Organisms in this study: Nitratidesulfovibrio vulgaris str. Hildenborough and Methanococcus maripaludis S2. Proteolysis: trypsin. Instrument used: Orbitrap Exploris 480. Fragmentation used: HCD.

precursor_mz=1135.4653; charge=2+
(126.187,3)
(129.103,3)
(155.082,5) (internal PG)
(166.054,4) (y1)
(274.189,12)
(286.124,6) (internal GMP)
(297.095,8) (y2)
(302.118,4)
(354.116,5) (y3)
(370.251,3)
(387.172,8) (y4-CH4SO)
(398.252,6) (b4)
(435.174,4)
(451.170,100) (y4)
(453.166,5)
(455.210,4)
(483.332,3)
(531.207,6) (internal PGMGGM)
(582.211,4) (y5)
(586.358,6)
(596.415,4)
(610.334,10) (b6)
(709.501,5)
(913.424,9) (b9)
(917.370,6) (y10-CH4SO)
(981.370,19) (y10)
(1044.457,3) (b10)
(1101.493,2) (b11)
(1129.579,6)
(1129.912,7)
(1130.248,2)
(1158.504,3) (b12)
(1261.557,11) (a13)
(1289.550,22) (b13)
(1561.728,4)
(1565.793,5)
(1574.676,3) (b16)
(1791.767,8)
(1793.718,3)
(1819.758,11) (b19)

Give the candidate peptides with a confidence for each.
LRGAPDMGDMGGMPGMGGMPGMM[+15.9949] (confidence 95%)

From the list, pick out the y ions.
y1, y2, y3, y4, y5 and y10.